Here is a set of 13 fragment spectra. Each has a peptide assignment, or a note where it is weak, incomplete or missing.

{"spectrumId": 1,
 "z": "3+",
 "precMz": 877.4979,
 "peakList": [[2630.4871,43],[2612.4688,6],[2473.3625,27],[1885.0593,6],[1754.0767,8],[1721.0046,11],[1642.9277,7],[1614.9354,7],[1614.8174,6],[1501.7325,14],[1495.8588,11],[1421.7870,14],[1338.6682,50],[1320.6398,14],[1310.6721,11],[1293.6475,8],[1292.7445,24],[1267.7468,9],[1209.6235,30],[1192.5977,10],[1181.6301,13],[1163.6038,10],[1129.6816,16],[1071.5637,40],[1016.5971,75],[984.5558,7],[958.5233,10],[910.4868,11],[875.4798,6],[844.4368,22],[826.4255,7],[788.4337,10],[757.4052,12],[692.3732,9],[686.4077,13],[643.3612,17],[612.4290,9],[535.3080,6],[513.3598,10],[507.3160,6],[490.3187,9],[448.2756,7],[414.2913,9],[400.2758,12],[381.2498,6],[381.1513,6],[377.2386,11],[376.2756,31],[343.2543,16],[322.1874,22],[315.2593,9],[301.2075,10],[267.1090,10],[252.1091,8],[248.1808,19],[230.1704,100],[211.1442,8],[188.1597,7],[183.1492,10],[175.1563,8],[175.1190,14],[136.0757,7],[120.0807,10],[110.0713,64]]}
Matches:
#1 (tmt)-FASFIDK(tmt)VQ(deam)FLEQQNK(tmt) | good
Assignments:
- immonium F, 120.0807
- intact tag, 230.1704
- y1, 376.2756
- b1, 377.2386
- b2, 448.2756
- y2, 490.3187
- a3, 507.3160
- b3, 535.3080
- y5, 875.4798
- b6, 910.4868
- b7, 1267.7468
- b9, 1495.8588
- a10, 1614.9354
- b10, 1642.9277
- y10, 1721.0046
- b12, 1885.0593
- p, 2630.4871

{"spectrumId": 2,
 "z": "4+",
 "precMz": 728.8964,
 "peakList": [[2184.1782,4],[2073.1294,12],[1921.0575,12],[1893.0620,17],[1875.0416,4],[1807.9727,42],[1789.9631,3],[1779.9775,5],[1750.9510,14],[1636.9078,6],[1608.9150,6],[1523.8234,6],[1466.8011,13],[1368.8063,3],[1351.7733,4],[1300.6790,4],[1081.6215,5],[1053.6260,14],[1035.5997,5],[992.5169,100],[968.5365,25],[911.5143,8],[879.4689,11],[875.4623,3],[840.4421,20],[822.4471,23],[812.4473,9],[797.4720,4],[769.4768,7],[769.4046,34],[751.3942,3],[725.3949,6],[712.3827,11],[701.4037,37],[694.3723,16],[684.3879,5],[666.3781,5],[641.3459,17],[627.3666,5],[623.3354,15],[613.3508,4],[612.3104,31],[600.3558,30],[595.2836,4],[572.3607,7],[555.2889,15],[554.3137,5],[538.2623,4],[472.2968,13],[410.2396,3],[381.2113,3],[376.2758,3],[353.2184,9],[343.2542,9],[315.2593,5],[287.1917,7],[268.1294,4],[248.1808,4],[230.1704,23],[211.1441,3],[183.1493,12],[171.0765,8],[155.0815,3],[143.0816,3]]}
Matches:
#1 (tmt)-GPP(ox)GSAGAPGK(tmt)DGLNGLP(ox)GPIGP(ox)P(ox)GPR | speculative
#2 (tmt)-GPP(ox)GSAGAPGK(tmt)DGLNGLP(ox)GPIGPP(ox)GP(ox)R | speculative
The site of the modification is ambiguous.
Assignments under the best match:
- int. P(ox)G-CO, 143.0816
- int. PG, 155.0815
- int. P(ox)G, 171.0765
- int. PI-CO, 183.1493
- int. PI, 211.1441
- intact tag, 230.1704
- int. PP(ox)G, 268.1294
- b1, 287.1917
- int. LP(ox)GP, 381.2113
- y5-NH3, 538.2623
- b4, 554.3137
- y5, 555.2889
- y6-NH3, 595.2836
- y6, 612.3104
- a5, 613.3508
- b5-H2O, 623.3354
- int. PGK(tmt)D, 627.3666
- b5, 641.3459
- a6, 684.3879
- b6-H2O, 694.3723
- b6, 712.3827
- y7, 725.3949
- b7-H2O, 751.3942
- b7, 769.4046
- int. PGK(tmt)DGL, 797.4720
- a8, 812.4473
- y8, 822.4471
- b8, 840.4421
- y9, 879.4689
- y10, 992.5169
- b11, 1351.7733
- b12, 1466.8011
- b13, 1523.8234
- a14, 1608.9150
- b14, 1636.9078
- b15, 1750.9510
- a16, 1779.9775
- b16-H2O, 1789.9631
- b16, 1807.9727
- a17, 1893.0620
- b17, 1921.0575
- y19, 2073.1294
- y21-NH3, 2184.1782

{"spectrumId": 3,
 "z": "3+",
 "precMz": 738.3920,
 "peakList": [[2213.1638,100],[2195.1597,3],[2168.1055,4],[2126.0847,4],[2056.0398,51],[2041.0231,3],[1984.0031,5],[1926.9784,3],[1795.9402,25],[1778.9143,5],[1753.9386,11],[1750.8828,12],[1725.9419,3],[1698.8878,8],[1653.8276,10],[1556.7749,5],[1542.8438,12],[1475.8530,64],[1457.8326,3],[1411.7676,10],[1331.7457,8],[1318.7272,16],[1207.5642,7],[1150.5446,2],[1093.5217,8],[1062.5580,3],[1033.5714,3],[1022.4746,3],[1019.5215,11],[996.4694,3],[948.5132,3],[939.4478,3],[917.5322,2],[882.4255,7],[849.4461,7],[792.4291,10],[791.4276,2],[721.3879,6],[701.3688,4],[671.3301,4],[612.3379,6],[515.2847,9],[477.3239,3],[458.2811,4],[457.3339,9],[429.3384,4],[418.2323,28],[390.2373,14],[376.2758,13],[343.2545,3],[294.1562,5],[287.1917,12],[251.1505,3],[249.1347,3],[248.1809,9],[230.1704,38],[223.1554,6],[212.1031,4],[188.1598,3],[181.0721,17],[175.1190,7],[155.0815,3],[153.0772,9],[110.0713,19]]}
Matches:
#1 (tmt)-GMPPPLR(me2)GGPGGPGGPGGPMGR | good
Assignments:
- y1, 175.1190
- int. GGP, 212.1031
- intact tag, 230.1704
- b1, 287.1917
- a2, 390.2373
- b2, 418.2323
- b3, 515.2847
- b4, 612.3379
- y7, 671.3301
- y10, 882.4255
- y11, 939.4478
- y12, 996.4694
- y13, 1093.5217
- y14, 1150.5446
- y15, 1207.5642
- b12, 1331.7457
- b13-NH3, 1411.7676
- b15, 1542.8438
- y19, 1698.8878
- a18, 1725.9419
- b18, 1753.9386
- y20-NH3, 1778.9143
- y20, 1795.9402
- y21, 1926.9784
- p, 2213.1638

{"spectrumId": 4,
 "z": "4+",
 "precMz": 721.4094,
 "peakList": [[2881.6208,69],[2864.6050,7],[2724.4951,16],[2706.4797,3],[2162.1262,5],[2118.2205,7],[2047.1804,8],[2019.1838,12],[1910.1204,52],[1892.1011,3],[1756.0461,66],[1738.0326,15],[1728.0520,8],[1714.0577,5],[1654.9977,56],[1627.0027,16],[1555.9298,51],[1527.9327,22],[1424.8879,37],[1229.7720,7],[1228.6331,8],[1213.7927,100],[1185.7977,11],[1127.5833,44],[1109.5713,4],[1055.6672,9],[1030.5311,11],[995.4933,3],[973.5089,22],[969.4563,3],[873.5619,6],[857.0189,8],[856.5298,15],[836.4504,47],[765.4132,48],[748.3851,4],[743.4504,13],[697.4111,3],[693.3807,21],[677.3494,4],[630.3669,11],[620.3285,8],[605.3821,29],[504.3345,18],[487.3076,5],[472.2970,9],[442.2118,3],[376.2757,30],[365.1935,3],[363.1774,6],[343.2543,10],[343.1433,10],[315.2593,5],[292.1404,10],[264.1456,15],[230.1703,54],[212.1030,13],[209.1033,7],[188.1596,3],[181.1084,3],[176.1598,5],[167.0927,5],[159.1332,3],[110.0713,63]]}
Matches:
#1 (tmt)-LEGTLLK(tmt)PNMVTPGHAC(cam)TQK(tmt) | firm
Assignments:
- immonium H, 110.0713
- int. HA-CO, 181.1084
- int. HA, 209.1033
- int. PN, 212.1030
- intact tag, 230.1703
- int. PGH, 292.1404
- a1, 315.2593
- int. PNM, 343.1433
- b1, 343.2543
- int. PGHA, 363.1774
- y1, 376.2757
- int. PNMV, 442.2118
- b2, 472.2970
- y2-NH3, 487.3076
- y2, 504.3345
- y3, 605.3821
- b4, 630.3669
- b5, 743.4504
- y4-NH3, 748.3851
- y4, 765.4132
- y5, 836.4504
- b6, 856.5298
- y6, 973.5089
- y7, 1030.5311
- y8-H2O, 1109.5713
- y8, 1127.5833
- a7, 1185.7977
- b7, 1213.7927
- y9, 1228.6331
- b9, 1424.8879
- a10, 1527.9327
- b10, 1555.9298
- a11, 1627.0027
- b11, 1654.9977
- a12, 1728.0520
- b12-H2O, 1738.0326
- b12, 1756.0461
- b14-H2O, 1892.1011
- b14, 1910.1204
- a15, 2019.1838
- b15, 2047.1804
- b16, 2118.2205

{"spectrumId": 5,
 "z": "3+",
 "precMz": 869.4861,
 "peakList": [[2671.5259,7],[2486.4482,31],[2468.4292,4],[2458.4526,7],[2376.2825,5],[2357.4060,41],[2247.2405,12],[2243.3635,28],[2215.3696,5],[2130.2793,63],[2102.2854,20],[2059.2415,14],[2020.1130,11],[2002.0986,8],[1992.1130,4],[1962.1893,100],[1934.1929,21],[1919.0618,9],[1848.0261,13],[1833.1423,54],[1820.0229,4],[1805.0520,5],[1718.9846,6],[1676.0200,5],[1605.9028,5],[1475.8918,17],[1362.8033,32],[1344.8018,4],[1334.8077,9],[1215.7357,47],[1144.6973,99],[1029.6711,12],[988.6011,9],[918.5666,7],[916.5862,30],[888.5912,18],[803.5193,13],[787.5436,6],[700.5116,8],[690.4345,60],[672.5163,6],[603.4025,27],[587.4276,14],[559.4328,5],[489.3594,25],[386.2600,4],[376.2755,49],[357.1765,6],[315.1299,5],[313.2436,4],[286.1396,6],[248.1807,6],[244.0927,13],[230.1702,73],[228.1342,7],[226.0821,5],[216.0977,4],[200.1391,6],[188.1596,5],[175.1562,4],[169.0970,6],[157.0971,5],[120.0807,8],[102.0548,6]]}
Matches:
#1 VGEFSGANK(tmt)EK(tmt)LEATINELV | fair
Assignments:
- immonium E, 102.0548
- immonium F, 120.0807
- b2, 157.0971
- intact tag, 230.1702
- b3, 286.1396
- b11, 1605.9028
- b12, 1718.9846
- a13, 1820.0229
- b13, 1848.0261
- b14, 1919.0618
- a15, 1992.1130
- b15-H2O, 2002.0986
- b15, 2020.1130
- b17, 2247.2405
- b18, 2376.2825

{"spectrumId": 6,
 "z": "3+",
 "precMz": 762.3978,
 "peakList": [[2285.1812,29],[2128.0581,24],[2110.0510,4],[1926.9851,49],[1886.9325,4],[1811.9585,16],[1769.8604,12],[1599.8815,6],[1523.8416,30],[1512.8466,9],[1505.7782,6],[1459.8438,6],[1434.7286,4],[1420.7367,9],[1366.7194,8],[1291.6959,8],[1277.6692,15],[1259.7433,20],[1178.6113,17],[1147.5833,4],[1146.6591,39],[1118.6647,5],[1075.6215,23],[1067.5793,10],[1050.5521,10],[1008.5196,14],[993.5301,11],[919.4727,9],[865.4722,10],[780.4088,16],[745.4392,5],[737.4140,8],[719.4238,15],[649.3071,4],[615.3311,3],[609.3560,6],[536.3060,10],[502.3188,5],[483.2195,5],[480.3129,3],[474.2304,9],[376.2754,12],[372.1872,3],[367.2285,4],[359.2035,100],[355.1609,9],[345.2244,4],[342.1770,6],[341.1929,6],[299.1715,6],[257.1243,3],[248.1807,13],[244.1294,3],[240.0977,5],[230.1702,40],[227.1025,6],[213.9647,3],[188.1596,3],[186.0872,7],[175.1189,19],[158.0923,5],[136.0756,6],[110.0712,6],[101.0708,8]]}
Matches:
#1 SGK(tmt)YDLDFK(tmt)SPDDPSR | firm
Assignments:
- immonium Y, 136.0756
- y1-NH3, 158.0923
- y1, 175.1189
- intact tag, 230.1702
- y3-H2O, 341.1929
- y3-NH3, 342.1770
- y3, 359.2035
- y4, 474.2304
- b3, 502.3188
- b5, 780.4088
- b7, 1008.5196
- y9, 1277.6692
- y11, 1505.7782
- b9, 1512.8466
- b10, 1599.8815
- b12, 1811.9585
- b13, 1926.9851
- p, 2285.1812

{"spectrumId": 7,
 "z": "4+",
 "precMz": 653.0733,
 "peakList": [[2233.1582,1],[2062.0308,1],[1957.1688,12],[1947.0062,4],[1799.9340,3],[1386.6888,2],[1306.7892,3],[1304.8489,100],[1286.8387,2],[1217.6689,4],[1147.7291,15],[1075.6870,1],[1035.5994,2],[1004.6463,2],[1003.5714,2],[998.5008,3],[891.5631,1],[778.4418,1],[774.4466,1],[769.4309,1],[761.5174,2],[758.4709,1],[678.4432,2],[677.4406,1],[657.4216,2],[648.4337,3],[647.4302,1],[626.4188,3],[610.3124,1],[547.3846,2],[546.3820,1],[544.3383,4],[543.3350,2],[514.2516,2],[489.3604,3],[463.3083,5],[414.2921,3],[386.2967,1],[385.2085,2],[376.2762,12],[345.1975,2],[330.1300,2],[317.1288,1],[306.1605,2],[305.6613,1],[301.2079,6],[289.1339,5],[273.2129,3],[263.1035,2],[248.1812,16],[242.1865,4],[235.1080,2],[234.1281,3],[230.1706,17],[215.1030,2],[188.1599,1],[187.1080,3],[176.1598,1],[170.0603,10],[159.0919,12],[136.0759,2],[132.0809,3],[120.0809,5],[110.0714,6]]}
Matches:
#1 (tmt)-WFDVDFPSPGPHGGDK(tmt)ETY | tentative
Assignments:
- immonium H, 110.0714
- immonium F, 120.0809
- immonium Y, 136.0759
- immonium W, 159.0919
- intact tag, 230.1706
- y4, 769.4309
- y7, 998.5008
- y11, 1386.6888

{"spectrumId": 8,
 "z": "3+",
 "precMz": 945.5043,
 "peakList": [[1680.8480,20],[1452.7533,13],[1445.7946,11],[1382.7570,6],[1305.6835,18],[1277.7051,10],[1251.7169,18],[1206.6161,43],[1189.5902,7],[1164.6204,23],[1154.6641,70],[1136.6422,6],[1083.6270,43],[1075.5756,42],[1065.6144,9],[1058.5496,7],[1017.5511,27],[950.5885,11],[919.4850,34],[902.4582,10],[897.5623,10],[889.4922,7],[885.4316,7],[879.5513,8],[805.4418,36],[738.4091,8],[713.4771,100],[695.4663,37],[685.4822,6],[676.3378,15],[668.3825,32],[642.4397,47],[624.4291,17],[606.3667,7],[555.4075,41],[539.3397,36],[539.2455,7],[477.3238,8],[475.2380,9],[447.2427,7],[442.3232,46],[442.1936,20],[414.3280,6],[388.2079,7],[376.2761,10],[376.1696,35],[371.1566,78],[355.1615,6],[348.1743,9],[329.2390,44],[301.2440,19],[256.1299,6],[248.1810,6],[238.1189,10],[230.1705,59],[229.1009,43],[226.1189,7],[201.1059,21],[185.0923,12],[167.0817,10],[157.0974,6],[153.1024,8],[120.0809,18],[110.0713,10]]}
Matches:
#1 (tmt)-VIISAPSADAPMFVMGVNHEK(tmt)Y | firm
Assignments:
- immonium H, 110.0713
- immonium F, 120.0809
- int. GV, 157.0974
- int. PS-H2O, 167.0817
- int. PS, 185.0923
- int. PM-CO, 201.1059
- int. PM, 229.1009
- intact tag, 230.1705
- int. SAP-H2O, 238.1189
- int. SAP, 256.1299
- a1, 301.2440
- b1, 329.2390
- int. ADAP, 355.1615
- int. PSAD, 371.1566
- int. PMF, 376.1696
- a2, 414.3280
- int. PSADA, 442.1936
- b2, 442.3232
- int. PMFV, 475.2380
- int. PSADAP, 539.2455
- y2, 539.3397
- b3, 555.4075
- b4-H2O, 624.4291
- b4, 642.4397
- y3, 668.3825
- a5, 685.4822
- b5-H2O, 695.4663
- b5, 713.4771
- int. NHEK(tmt), 738.4091
- y4, 805.4418
- b7-H2O, 879.5513
- b7, 897.5623
- y5-NH3, 902.4582
- y5, 919.4850
- b8-H2O, 950.5885
- y7-NH3, 1058.5496
- b9-H2O, 1065.6144
- y7, 1075.5756
- b9, 1083.6270
- b10, 1154.6641
- y8-NH3, 1189.5902
- y8, 1206.6161
- b11, 1251.7169
- y9, 1305.6835
- b12, 1382.7570
- y10, 1452.7533
- y12, 1680.8480

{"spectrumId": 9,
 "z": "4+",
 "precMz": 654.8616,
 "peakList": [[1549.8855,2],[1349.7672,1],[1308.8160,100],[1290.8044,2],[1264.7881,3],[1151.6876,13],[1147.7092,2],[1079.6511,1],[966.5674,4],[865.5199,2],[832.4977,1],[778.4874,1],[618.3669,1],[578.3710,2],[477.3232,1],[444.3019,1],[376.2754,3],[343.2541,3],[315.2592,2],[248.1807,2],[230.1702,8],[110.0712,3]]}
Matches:
#1 (tmt)-ASPGWTTHSISDGK(tmt)DLEK(tmt) | tentative
Assignments:
- immonium H, 110.0712
- intact tag, 230.1702
- y1, 376.2754
- y6, 1147.7092
- y8, 1349.7672
- y10, 1549.8855

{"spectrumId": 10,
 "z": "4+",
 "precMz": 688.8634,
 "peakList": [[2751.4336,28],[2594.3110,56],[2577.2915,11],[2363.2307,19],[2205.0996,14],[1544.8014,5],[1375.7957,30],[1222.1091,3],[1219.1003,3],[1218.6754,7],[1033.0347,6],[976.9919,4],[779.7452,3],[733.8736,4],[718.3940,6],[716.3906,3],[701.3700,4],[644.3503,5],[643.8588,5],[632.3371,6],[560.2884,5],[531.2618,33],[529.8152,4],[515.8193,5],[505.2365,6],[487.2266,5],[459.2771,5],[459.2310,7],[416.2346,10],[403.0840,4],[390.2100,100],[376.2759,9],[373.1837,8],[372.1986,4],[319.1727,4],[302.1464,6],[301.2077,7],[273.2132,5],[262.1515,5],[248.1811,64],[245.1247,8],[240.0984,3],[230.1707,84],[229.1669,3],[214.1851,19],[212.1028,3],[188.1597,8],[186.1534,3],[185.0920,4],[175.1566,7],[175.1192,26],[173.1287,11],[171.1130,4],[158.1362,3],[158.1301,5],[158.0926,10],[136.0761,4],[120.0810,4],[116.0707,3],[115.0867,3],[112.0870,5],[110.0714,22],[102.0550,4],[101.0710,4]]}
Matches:
#1 (tmt)-ADDLGK(tmt)GGNEESTK(tmt)TGN(deam)AGSR | firm
Assignments:
- immonium E, 102.0550
- immonium R-NH3, 112.0870
- y1-NH3, 158.0926
- y1, 175.1192
- intact tag, 230.1707
- y2-NH3, 245.1247
- y2, 262.1515
- a1, 273.2132
- b1, 301.2077
- y3-NH3, 302.1464
- y3, 319.1727
- y4-H2O, 372.1986
- y4-NH3, 373.1837
- y4, 390.2100
- b2, 416.2346
- y5-H2O, 487.2266
- y5, 505.2365
- b6++, 529.8152
- b3, 531.2618
- b9++, 643.8588
- b4, 644.3503
- b5, 701.3700
- y12++, 733.8736
- y19+++, 779.7452
- b11, 1544.8014
- b17, 2363.2307

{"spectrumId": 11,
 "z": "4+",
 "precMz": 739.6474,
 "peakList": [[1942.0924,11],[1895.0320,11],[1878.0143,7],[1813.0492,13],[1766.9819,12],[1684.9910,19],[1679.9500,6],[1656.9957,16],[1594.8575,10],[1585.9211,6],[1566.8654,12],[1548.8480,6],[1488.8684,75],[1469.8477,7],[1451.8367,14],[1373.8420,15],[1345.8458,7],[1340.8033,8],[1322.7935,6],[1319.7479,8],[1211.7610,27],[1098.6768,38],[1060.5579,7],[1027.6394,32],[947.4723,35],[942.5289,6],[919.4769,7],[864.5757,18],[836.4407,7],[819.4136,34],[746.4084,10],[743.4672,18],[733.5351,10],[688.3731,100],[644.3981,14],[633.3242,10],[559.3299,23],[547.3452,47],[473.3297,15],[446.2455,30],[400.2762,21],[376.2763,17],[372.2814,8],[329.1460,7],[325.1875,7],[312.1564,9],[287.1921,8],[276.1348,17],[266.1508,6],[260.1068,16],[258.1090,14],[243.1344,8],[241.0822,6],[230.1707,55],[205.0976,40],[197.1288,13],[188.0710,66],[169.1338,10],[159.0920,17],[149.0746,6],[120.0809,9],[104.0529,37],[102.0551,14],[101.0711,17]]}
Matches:
#1 (tmt)-TDLEMQIESLN(-nh3)EELAYMK(tmt)K(tmt) | fair
Assignments:
- immonium Q, 101.0711
- immonium E, 102.0551
- immonium M, 104.0529
- intact tag, 230.1707
- int. LE, 243.1344
- int. MQ, 260.1068
- y1, 376.2763
- b2, 446.2455
- b3, 559.3299
- b4, 688.3731
- y2, 733.5351
- b5, 819.4136
- y3, 864.5757
- a6, 919.4769
- b6, 947.4723
- y4, 1027.6394
- b7, 1060.5579
- y5, 1098.6768
- y6, 1211.7610
- y7-H2O, 1322.7935
- y7, 1340.8033
- y8-H2O, 1451.8367
- y8, 1469.8477
- y9-H2O, 1548.8480
- y9, 1566.8654
- y10, 1679.9500
- y11, 1766.9819
- y12-H2O, 1878.0143

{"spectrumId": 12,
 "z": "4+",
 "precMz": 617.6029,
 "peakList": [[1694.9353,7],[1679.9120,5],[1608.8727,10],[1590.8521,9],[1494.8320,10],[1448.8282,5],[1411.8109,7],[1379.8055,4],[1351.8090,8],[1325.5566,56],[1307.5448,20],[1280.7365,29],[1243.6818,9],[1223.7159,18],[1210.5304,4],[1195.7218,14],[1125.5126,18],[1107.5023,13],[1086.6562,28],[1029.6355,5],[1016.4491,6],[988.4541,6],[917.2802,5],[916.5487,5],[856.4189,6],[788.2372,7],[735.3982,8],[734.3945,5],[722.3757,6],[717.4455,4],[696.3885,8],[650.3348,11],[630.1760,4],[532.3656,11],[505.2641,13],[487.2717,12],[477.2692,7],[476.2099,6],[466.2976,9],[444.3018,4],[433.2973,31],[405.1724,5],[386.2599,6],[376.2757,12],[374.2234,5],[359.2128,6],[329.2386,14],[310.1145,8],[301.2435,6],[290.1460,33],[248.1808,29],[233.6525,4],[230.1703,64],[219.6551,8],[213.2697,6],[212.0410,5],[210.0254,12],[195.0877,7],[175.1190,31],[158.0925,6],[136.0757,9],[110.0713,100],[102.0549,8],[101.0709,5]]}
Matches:
#1 (tmt)-EAEK(tmt)LGHGVN(deam)NAAGQVGK(tmt) | fair
#2 (tmt)-EAEK(tmt)LGHGVNN(deam)AAGQVGK(tmt) | speculative
The site of the modification is ambiguous.
Assignments under the best match:
- immonium Q, 101.0709
- immonium E, 102.0549
- immonium H, 110.0713
- intact tag, 230.1703
- b1, 359.2128
- y1, 376.2757
- y2, 433.2973
- y3, 532.3656
- y5, 717.4455
- b4, 916.5487
- b5, 1029.6355
- b6, 1086.6562
- a7, 1195.7218
- b7, 1223.7159
- b8, 1280.7365
- a9, 1351.8090
- b9, 1379.8055
- b10, 1494.8320
- b11-H2O, 1590.8521
- b11, 1608.8727
- b12, 1679.9120

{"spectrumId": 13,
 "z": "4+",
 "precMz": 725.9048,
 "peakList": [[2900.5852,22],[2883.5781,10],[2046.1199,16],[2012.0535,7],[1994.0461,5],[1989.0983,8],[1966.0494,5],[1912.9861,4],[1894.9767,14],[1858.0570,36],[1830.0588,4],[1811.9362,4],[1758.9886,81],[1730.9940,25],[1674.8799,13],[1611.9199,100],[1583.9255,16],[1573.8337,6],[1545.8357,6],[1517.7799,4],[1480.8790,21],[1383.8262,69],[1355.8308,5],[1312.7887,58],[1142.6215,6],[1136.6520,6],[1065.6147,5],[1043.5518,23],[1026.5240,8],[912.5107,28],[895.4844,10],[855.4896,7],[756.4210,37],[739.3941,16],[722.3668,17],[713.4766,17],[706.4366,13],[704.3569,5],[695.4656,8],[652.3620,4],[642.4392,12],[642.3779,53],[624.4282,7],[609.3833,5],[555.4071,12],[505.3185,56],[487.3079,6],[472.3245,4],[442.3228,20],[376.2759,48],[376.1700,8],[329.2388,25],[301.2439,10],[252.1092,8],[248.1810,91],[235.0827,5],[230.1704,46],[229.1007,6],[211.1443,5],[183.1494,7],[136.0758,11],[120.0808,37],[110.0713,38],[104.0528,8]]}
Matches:
#1 GDFIALDLGGSSFRILRVQVNHEK(tmt) | good
Assignments:
- immonium H, 110.0713
- immonium F, 120.0808
- intact tag, 230.1704
- y1, 376.2759
- y2-H2O, 487.3079
- y2, 505.3185
- y3, 642.3779
- y4-NH3, 739.3941
- y4, 756.4210
- y5, 855.4896
- b19, 2046.1199
- p, 2900.5852

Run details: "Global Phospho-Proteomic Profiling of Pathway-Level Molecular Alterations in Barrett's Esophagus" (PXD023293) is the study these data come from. Source species: Homo sapiens. Enzyme used for proteolysis: trypsin. Note that the instrument was Q Exactive HF-X. Fragment peaks have been charge-reduced to 1+ wherever their charge could be determined.